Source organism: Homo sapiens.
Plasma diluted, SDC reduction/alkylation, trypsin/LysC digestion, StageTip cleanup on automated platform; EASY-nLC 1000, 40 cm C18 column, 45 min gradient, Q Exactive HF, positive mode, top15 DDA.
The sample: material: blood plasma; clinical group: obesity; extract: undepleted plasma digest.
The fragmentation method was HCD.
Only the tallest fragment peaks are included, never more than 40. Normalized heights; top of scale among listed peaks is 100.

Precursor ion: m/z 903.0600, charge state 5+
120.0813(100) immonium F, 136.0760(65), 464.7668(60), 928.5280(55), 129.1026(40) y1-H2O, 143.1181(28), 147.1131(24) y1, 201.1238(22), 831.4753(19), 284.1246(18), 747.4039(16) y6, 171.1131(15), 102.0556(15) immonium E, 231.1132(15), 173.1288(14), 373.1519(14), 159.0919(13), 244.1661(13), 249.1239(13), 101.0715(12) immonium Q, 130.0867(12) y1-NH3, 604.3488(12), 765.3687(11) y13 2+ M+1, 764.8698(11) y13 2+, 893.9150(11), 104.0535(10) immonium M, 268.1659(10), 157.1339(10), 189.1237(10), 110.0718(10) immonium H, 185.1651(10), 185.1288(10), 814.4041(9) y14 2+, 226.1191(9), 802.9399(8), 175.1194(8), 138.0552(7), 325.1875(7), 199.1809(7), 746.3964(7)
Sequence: [+43.0058]-PSVFLFPPKPKDTLMISRTPEVTC[+57.0215]VVVDVSHEDPEVQFK, 60%
Neutral mass: 4510.264 Da